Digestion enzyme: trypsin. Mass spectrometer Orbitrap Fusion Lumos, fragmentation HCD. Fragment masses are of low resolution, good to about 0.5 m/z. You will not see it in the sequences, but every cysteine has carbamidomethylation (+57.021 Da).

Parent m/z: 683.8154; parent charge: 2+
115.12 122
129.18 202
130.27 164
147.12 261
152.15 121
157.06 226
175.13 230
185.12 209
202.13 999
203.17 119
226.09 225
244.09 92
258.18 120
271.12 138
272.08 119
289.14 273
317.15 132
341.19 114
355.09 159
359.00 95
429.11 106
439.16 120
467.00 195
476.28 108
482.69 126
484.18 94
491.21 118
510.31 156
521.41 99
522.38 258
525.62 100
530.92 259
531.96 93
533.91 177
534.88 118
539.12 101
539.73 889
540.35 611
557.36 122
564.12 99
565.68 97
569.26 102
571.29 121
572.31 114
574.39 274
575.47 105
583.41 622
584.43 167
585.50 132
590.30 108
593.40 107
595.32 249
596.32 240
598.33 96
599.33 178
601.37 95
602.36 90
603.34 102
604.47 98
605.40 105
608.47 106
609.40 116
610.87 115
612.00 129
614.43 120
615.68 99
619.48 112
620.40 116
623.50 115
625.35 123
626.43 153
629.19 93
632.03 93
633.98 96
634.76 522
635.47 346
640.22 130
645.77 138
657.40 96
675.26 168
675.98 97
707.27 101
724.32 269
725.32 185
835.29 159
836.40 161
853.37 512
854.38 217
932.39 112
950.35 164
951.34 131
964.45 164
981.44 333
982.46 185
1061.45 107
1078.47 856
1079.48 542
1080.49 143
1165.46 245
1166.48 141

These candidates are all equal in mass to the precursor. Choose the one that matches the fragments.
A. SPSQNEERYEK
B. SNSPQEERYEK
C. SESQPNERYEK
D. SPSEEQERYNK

B, namely SNSPQEERYEK.

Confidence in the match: very high, 99%
Identified fragments:
* 147.12 = y1
* 439.16 = y3
* 595.32 = y4
* 724.32 = y5
* 853.37 = y6
* 981.44 = y7
* 491.21 = y7 2+
* 1078.47 = y8
* 539.73 = y8 2+
* 1165.46 = y9
* 583.41 = y9 2+
* 202.13 = b2
* 289.14 = b3
* 707.27 = y5-NH3
* 836.40 = y6-NH3
* 964.45 = y7-NH3
* 1061.45 = y8-NH3
* 185.12 = b2-NH3
* 271.12 = b3-H2O
* 854.38 = y6 isotope
* 982.46 = y7 isotope
* 1079.48 = y8 isotope
* 1166.48 = y9 isotope